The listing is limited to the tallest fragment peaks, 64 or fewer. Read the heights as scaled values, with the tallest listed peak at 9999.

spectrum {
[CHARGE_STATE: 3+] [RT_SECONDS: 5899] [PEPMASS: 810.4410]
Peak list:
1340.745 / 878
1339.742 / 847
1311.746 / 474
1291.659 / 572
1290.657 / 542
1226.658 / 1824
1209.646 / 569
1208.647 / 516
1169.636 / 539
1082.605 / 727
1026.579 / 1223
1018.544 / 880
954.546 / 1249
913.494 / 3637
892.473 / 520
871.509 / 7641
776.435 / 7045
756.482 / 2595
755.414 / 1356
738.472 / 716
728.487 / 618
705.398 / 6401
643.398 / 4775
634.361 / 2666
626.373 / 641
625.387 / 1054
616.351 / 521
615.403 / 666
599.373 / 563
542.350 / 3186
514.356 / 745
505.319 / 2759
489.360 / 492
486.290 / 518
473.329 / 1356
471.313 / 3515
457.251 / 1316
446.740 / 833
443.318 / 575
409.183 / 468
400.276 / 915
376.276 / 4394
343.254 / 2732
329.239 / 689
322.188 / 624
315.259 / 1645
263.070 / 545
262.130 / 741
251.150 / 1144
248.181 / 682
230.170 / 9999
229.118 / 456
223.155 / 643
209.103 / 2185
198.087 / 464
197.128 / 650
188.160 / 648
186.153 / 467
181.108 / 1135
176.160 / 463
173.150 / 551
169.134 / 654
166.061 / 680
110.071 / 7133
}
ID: [TMT6plex]-LQATLDM[Oxidation]QSGIIHAAEEK[TMT6plex] (0.99)
Modified residues: a TMT 6/10/11-plex tag on the N-terminus, oxidation on M7 and a TMT 6/10/11-plex tag on K18
Intensity explained: 86%
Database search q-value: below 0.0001
From protein: 26S proteasome non-ATPase regulatory subunit 11 (Psmd11, Q8BG32)
Location: 206-223
Taxon: Mus musculus
Explained peaks:
110.071 → Imm-H
181.108 → internal-HA-CO
209.103 → internal-HA
223.155 → internal-IH-CO
229.118 → internal-LD
230.170 → intact tag
251.150 → internal-IH
263.070 → internal-DM[Oxidation]
315.259 → a1
322.188 → internal-IHA
343.254 → b1
376.276 → y1
409.183 → internal-HAAE
443.318 → a2
457.251 → y6 2+
471.313 → b2
505.319 → y2
514.356 → a3
542.350 → b3
615.403 → a4
616.351 → y3-H2O
625.387 → b4-H2O
626.373 → b4-NH3
634.361 → y3
643.398 → b4
705.398 → y4
728.487 → a5
738.472 → b5-H2O
756.482 → b5
776.435 → y5
871.509 → b6
913.494 → y6
954.546 → b7-CH4SO
1018.544 → b7
1026.579 → y7
1082.605 → b8-CH4SO
1169.636 → b9-CH4SO
1226.658 → b10-CH4SO
1290.657 → b10
1291.659 → b10 13C
1339.742 → b11-CH4SO
1340.745 → b11-CH4SO 13C

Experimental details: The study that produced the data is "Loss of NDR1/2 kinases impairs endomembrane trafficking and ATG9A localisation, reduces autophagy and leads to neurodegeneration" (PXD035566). Sample species: Mus musculus. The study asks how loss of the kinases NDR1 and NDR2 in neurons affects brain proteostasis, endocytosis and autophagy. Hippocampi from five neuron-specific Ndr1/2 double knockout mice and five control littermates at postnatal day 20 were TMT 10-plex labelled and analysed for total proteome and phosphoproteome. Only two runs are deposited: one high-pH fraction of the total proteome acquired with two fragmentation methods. Recorded for this sample: strain: C57BL/6J background; material: hippocampus; time: postnatal day 20; extract: total proteome (phospho-enrichment flow-through), high-pH reversed-phase fraction; tmt mix: 5 control and 5 Ndr1/2 double knockout hippocampi; fraction: high-pH fraction 4. Proteins were cut into peptides with trypsin. Acquired on Orbitrap Eclipse with HCD.